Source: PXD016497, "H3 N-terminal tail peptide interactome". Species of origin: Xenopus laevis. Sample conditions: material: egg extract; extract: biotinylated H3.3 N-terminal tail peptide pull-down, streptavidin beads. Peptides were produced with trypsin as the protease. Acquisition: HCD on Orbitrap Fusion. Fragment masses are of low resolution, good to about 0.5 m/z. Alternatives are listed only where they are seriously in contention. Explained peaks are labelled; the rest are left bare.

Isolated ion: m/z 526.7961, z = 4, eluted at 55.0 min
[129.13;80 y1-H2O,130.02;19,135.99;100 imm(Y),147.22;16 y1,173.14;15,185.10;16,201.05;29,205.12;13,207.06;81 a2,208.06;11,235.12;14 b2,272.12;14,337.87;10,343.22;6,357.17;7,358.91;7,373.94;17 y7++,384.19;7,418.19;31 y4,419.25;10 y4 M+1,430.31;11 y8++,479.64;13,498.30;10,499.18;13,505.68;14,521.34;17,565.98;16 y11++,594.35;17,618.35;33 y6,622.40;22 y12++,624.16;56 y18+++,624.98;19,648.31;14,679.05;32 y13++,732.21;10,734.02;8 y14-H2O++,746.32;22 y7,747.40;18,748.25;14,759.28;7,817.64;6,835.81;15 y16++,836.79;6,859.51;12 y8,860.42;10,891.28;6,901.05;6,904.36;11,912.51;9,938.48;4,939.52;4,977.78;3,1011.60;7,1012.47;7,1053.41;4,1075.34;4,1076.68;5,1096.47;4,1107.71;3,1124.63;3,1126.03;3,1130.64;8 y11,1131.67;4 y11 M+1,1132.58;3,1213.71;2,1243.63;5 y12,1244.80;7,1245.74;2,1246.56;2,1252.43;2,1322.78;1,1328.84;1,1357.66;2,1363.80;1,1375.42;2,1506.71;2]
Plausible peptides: {"AYAEANKILGDVIKVTPSSK": 0.99}
PTMs: none | Calculated mass: 2103.1576 Da | Bond coverage: 10 of 19 | Measured neutral mass: 2103.155 Da